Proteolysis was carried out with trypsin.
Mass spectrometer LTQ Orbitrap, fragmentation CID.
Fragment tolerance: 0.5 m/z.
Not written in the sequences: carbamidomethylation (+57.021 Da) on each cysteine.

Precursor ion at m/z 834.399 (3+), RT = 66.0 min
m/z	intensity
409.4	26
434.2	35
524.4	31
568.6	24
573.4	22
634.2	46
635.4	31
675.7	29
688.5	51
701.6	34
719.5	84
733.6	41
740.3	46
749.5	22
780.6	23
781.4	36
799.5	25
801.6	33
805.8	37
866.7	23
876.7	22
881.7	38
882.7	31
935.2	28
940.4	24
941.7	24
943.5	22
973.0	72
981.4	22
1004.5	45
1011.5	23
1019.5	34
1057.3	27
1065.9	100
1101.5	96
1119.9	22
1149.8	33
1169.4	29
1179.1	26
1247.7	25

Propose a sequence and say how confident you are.
KGDAPAAEAEANEKDEAAVAEGTEK
How sure: 0.99
Also possible: none close

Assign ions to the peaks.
{"434.2": "y4", "634.2": "y6", "740.3": "b8", "749.5": "b15^2", "781.4": "y15^2", "881.7": "y17^2", "940.4": "b10", "981.4": "y19^2", "1004.5": "y10", "1011.5": "b11", "1065.9": "y21^2", "1247.7": "y12"}

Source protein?
Neuromodulin (GAP43, P06836), residues 56 to 80.